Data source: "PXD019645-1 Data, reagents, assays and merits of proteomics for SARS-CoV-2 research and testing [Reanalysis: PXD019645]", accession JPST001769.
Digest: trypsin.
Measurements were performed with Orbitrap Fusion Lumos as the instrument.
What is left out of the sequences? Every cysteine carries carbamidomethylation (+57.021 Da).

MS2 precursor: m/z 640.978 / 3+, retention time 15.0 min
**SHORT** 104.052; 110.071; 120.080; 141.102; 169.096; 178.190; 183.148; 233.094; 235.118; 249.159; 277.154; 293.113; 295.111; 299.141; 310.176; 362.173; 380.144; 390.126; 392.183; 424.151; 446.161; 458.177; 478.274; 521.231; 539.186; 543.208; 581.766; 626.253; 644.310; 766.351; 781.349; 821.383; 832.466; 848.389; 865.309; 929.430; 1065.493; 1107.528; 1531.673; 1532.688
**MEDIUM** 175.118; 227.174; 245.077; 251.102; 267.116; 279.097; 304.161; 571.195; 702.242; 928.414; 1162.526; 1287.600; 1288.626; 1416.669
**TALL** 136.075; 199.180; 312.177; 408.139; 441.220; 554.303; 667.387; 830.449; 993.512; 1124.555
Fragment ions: y(7) (993.512), a(2) (199.180), y(6) (830.449), Imm-Y (136.075), y(8) (1124.555), internal YDE (408.139), y(5) (667.387), y(2) (312.177), y(4) (554.303), y(3) (441.220), internal YD (279.097), y(1) (175.118), b(2) (227.174), internal DE (245.077), y(10) (1416.669), b(7) (928.414), internal YM-CO (267.116), internal YD-CO (251.102), internal EY (293.113), internal LY-CO (249.159), internal YMY (458.177), internal YM (295.111), internal LY (277.154), Imm-M (104.052), internal EYM (424.151), y(11)^2 (766.351), internal YDE-H2O (390.126), y(11) (1531.673), internal LYD (392.183), Imm-H (110.071), y(8)-NH3 (1107.528), y(9)^2 (644.310)
Likeliest peptide: LLYDEYMYYLIEHR - very high
Formula: C91H129N19O25S
Calculated monoisotopic mass: 1919.9128 Da
Backbone bonds with an ion: 12 of 13
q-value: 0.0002
Observed mass: 1919.912 Da